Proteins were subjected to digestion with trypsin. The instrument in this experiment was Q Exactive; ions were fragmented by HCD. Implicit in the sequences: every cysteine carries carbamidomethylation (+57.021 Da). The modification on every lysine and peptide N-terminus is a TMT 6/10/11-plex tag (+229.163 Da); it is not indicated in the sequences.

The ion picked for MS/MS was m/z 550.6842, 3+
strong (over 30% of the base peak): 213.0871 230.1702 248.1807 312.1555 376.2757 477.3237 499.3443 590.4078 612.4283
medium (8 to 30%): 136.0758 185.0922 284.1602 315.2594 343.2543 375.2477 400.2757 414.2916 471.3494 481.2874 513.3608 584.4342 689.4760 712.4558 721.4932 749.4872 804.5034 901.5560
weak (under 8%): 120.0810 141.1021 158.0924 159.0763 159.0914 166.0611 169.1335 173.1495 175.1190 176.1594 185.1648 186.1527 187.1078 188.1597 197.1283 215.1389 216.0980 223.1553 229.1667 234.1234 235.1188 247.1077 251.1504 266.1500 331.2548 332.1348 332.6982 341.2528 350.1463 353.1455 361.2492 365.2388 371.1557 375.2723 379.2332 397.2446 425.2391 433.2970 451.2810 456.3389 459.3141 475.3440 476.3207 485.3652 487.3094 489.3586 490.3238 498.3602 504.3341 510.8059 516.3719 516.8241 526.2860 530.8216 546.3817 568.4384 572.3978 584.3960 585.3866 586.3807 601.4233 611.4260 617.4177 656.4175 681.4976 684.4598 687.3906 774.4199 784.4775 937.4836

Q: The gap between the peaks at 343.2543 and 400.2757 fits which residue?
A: The gap equals 57.0214 and corresponds to glycine (G), which has a residue mass of 57.0215.

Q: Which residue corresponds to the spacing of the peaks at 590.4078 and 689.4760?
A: Gap of 99.0682 observed, consistent with residue mass 99.0684 for valine (V).

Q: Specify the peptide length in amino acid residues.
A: A total of 11 residues.

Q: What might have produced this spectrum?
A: LGVLHPDVITK (prob. 99%)

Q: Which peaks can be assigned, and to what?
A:
185.0922 internal-PD-CO
197.1283 internal-IT-H2O
213.0871 internal-PD
215.1389 internal-IT
223.1553 internal-LH-CO
230.1702 intact tag
235.1188 internal-HP
251.1504 internal-LH
312.1555 internal-PDV
315.2594 a1
343.2543 b1
350.1463 internal-HPD
375.2477 b5 2+
376.2757 y1
400.2757 b2
425.2391 internal-PDVI
451.2810 y6 2+
459.3141 y2-H2O
471.3494 a3
477.3237 y2
481.2874 b7 2+
499.3443 b3
510.8059 y7-H2O 2+
526.2860 internal-PDVIT
530.8216 b8 2+
572.3978 y3-H2O
584.4342 a4
590.4078 y3
612.4283 b4
689.4760 y4
721.4932 a5
749.4872 b5
804.5034 y5
901.5560 y6

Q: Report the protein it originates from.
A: Phenylalanine--tRNA ligase beta subunit (FARSB, Q9NSD9), residues 561 to 571.

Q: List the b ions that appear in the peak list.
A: b1, b2, b3, b4, b5, b7 and b8.

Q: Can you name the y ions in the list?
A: y1, y2, y3, y4, y5 and y6.